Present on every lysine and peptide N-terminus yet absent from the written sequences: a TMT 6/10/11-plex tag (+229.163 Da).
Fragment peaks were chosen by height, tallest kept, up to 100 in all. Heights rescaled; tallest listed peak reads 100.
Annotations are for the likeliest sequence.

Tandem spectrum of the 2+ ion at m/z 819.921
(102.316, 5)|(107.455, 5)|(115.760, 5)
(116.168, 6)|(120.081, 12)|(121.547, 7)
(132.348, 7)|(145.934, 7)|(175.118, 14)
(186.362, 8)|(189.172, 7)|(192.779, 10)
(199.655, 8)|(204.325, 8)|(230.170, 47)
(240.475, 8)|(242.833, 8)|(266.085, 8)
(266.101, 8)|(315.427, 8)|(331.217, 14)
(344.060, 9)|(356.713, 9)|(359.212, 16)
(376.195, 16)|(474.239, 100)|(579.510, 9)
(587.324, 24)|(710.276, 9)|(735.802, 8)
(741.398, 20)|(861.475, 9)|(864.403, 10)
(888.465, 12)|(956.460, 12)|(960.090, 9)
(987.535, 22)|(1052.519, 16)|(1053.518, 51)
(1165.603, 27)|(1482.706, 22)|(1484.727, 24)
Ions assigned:
175.12,y1 +R
376.20,y3 +SN
1052.52,y9
1165.60,y10 +L
359.21,b1 +E
474.24,b2 +D
587.32,b3 +L
741.40,b5 +PG
888.47,b6 +F
987.54,b7 +V
331.22,a1
120.08,imm(F)
230.17,tag ion
Potential peptides: {"EDLPGFVFESNR": 0.99}
PTMs: only the fixed ones
Formula: C71[13C]4H112N17[15N]O23
Calculated monoisotopic mass: 1637.8252 Da
Intensity explained: 53%
Backbone bonds with an ion: 8 of 11
Protein: E3 ubiquitin-protein ligase (HECTD1, A0A8C0MY50)
Location: 783-794
Observed mass: 1637.827 Da

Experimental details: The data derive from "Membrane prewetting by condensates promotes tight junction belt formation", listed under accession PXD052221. The analysed material came from Canis lupus familiaris. Time-resolved APEX2 proximity proteomics of ZO-1 in MDCK-II cells after a calcium switch, to follow how tight junction composition changes during belt assembly. Samples are compared with the calcium-depleted state (time zero) using TMT10plex labelling. Sample details: strain: MDCK-II. The protein sample was treated with trypsin for digestion. The data come from Orbitrap Fusion Lumos.